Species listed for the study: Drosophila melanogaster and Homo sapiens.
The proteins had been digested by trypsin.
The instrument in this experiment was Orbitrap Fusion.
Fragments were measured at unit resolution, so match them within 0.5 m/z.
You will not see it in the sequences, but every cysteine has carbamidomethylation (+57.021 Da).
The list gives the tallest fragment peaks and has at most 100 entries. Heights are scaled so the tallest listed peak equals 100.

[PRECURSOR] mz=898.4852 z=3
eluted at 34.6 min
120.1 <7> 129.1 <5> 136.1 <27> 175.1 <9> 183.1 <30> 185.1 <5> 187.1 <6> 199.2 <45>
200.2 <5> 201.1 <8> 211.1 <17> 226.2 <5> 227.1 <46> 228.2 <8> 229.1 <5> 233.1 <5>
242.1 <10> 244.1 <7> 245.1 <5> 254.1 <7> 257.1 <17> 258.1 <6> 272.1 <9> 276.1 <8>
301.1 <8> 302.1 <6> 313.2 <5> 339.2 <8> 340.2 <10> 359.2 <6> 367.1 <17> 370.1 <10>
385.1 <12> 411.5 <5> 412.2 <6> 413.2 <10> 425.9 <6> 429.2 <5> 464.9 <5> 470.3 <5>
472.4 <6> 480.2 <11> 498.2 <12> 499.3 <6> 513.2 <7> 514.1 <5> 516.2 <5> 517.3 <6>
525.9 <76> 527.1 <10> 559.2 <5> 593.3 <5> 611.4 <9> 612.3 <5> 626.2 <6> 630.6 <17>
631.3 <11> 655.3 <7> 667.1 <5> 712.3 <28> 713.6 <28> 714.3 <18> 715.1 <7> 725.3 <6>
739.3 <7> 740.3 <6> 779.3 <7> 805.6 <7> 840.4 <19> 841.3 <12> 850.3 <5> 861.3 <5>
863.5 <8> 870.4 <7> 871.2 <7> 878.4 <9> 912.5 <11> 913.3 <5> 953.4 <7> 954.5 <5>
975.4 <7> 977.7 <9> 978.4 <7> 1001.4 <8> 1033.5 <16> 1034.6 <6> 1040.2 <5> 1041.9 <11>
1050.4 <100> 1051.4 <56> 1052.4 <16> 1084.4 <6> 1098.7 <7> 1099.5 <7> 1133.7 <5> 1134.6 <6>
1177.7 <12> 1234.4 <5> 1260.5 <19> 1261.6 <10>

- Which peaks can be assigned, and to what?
  1050.4 = y9, 525.9 = y9 2+, 1051.4 = y9 isotope, 227.1 = b2, 199.2 = a2, 712.3 = y6, 136.1 = immonium Y, 840.4 = y7, 1260.5 = y11 or b23 2+, 1177.7 = y21 2+, 498.2 = b5, 841.3 = y7 isotope, 631.3 = y11 2+, 912.5 = y16 2+, 480.2 = b5-H2O, 1041.9 = y18 2+, 340.2 = b3, 413.2 = y3, 611.4 = b6, 175.1 = y1, 276.1 = y2, 953.4 = y8, 655.3 = y5, 870.4 = b8, 954.5 = y8 isotope, 612.3 = b6 isotope, 593.3 = b6-H2O

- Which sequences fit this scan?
  LLLSALQMVDEGYPIPLQGELHTR
ID confidence: 99%